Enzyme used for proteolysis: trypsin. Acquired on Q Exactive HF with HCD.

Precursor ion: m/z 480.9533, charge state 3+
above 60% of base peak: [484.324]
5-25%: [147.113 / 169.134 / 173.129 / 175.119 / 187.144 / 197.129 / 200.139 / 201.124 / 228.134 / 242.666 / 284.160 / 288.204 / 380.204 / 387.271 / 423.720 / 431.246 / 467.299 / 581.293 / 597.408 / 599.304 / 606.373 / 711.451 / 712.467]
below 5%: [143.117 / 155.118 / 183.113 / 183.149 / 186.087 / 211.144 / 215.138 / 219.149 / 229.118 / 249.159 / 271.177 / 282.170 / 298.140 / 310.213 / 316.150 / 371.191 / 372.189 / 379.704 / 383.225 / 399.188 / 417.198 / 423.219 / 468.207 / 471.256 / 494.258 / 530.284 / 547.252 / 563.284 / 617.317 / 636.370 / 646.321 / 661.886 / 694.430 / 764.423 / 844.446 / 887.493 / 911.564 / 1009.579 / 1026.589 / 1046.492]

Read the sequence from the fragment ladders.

The precursor ion (m/z 480.9533, charge 3+) has a neutral mass of 1439.838 Da.

y ladder (C-terminus first), start = water + proton (19.018):
y1 175.119: +156.101 = R
y2 288.204: +113.085 = L/I
y3 387.271: +99.067 = V
y4 484.324: +97.053 = P
y5 597.408: +113.084 = L/I
y6 711.451: +114.043 = N
y8 911.564: +200.113 = perhaps L/I + S, or T + V (order unknown)
y9 1026.589: +115.025 = a mass that would fit D
From the last y ion to the intact peptide (MH+): 414.26 = an unresolved gap

Stepping through the b ions from the N-terminus, beginning from a proton (1.007):
b2 201.124: +200.117 = perhaps L/I + S, or T + V (order unknown)
b ion 530.284: +329.160 = an unresolved gap
b ion 617.317: +87.033 = S
b ion 844.446: +227.129 = perhaps A + R, or L/I + N, or Q + V (order unknown)

Joining the ladders at b 201.124 and y 1026.589: 214.14 = perhaps L/I + T (order unknown)
Joining the ladders at b 617.317 and y 711.451: 113.08 = L/I

From these steps alone: <gap 200.117><gap 214.14><gap 115.025>SLNLPVLR. Any L could be I.

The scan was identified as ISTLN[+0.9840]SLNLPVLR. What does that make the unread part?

Gap 200.117 -> IS (200.116)
Gap 214.14 -> TL (214.132)
Gap 115.025 -> N[+0.9840] (115.027)
Calculated mass 1439.835 Da; observed 1439.838 Da.

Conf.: confident
What each peak is:
169.134: internal PV-CO
173.129: a2
175.119: y1
183.113: b2-H2O
183.149: internal LP-CO
187.144: internal TL-CO
197.129: internal PV
200.139: internal LN-CO
201.124: b2
211.144: internal LP
215.138: internal TL
228.134: internal LN
229.118: internal LN[+0.9840]
242.666: y4^2
271.177: y2-NH3
284.160: b3-H2O
288.204: y2
298.140: internal LN[+0.9840]S-H2O
310.213: internal LPV
316.150: internal LN[+0.9840]S
387.271: y3
417.198: internal STLN[+0.9840]
467.299: y4-NH3
484.324: y4
530.284: b5
597.408: y5
599.304: b6-H2O
617.317: b6
694.430: y6-NH3
711.451: y6
844.446: b8
911.564: y8
1026.589: y9